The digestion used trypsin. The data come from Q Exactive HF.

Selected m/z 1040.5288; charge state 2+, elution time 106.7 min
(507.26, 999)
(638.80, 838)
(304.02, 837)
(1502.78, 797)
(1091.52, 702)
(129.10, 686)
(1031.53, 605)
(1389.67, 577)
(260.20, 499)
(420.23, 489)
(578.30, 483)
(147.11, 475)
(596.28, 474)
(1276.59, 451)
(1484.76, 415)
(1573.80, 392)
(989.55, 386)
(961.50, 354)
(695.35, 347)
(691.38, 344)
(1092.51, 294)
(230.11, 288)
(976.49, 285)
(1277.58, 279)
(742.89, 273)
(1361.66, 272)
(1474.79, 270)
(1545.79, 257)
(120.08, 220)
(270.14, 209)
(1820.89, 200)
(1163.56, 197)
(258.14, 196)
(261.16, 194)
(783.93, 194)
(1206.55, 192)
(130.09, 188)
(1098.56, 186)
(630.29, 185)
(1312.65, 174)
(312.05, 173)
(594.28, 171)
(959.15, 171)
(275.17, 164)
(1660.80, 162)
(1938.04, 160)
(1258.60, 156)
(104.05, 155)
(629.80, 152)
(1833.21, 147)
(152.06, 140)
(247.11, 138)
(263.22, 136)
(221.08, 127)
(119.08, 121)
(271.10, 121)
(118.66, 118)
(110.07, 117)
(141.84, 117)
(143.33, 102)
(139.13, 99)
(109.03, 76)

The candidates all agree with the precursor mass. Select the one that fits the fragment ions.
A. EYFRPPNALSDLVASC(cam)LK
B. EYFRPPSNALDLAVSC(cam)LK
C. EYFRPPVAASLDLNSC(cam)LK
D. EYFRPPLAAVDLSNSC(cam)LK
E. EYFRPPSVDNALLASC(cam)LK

Option E.

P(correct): 0.99
Assignments:
mz,ion
120.08,imm F
129.10,y1-18
130.09,y1-17
147.11,y1
260.20,y2
420.23,y3
507.26,y4
578.30,y5
594.28,b10-18^2
596.28,b4
629.80,b11-18^2
630.29,b11-17^2
638.80,b11^2
691.38,y6
695.35,b12^2
742.89,y14^2
976.49,b8
989.55,y9
1031.53,parent-18^2
1091.52,b9
1258.60,b11-18
1276.59,b11
1389.67,b12
1484.76,y14
1502.78,b13
1573.80,b14
1660.80,b15
1820.89,b16